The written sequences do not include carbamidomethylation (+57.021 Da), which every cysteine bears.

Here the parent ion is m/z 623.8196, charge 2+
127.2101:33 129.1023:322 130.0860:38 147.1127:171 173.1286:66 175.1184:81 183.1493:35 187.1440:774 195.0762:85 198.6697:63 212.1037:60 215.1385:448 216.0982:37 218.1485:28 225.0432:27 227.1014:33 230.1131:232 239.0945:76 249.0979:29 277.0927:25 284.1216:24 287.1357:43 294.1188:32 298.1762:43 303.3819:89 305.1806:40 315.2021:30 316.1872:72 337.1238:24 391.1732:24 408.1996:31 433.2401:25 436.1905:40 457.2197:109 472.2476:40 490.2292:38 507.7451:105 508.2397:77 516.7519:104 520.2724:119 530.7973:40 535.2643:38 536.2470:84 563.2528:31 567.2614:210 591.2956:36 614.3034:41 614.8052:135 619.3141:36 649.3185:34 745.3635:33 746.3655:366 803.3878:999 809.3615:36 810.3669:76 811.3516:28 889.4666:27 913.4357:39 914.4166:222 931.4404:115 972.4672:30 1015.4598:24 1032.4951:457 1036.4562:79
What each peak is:
129.1023	y1-H2O
130.0860	y1-NH3
147.1127	y1
187.1440	a2
212.1037	int. TQ-H2O
215.1385	b2
218.1485	y2
227.1014	int. PE
230.1131	int. TQ
284.1216	int. GPE
298.1762	b3-H2O
305.1806	y3
316.1872	b3
433.2401	y4
457.2197	y9-H2O(2+)
507.7451	y10-H2O(2+)
508.2397	y10-NH3(2+)
516.7519	y10(2+)
520.2724	y5
614.8052	precursor-H2O(2+)
649.3185	y6
746.3655	y7
803.3878	y8
913.4357	y9-H2O
914.4166	y9-NH3
931.4404	y9
1015.4598	y10-NH3
1032.4951	y10
Best match: TLTQGPESQSAK
Confidence: secure, 99%
Other possibilities: none close
PTMs: none
Precursor error: +3.6 ppm
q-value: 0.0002
Observed mass: 1245.625 Da
Order not shown by the fragments: T1-L2
Probable second peptide in the scan: TGGAAGGSSAAIAQK (2+, m/z 623.82): b3 216.0982, b4 287.1357, y10 889.4666, b13 972.4672

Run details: For digestion, trypsin was used. How were the ions fragmented? By HCD.